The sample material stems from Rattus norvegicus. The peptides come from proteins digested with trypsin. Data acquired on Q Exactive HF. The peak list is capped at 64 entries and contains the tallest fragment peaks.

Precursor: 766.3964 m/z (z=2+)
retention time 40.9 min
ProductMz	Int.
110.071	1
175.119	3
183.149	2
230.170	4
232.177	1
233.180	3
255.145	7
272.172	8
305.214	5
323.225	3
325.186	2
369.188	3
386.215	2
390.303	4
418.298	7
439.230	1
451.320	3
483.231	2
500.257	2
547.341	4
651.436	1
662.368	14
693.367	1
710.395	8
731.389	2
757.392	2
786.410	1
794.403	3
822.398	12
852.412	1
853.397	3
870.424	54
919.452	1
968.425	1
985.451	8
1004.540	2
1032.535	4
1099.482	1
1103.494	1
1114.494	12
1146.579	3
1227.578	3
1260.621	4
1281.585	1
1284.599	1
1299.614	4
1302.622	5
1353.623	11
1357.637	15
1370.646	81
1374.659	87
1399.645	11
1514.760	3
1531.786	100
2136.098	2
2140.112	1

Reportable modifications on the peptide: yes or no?
Yes, the peptide has a TMTpro tag on the N-terminus and carbamidomethylation on C4.

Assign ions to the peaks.
175.12 y1 +R
272.17 y2 +P
386.22 y3 +N
500.26 y4 +N
710.40 y6 +PI
870.42 y7 +C(+57.02)
985.45 y8 +D
1114.49 y9 +E
418.30 b1 +(+304.21)-I
547.34 b2 +E
662.37 b3 +D
822.40 b4 +C(+57.02)
919.45 b5 +P
1032.54 b6 +I
1146.58 b7 +N
1260.62 b8 +N
255.15 y2-NH3
369.19 y3-NH3
483.23 y4-NH3
693.37 y6-NH3
853.40 y7-NH3
968.43 y8-NH3
390.30 a1
794.40 a4
1004.54 a6
757.39 parent-H2O++
1531.79 parent
325.19 PIN internal
439.23 PINN internal
305.21 whole tag

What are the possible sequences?
(+304.21)-IEDC(+57.02)PINNPR (99%)

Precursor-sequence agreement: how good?
From the calculated m/z, 766.3965, an error of -0.2 ppm follows.

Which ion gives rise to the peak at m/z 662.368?
The peak at m/z 662.368 is b3: the first 3 residues (IED), charge 1+.

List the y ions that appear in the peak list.
y1, y2, y3, y4, y6, y7, y8 and y9.

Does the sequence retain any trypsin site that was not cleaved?
Missed sites: 0.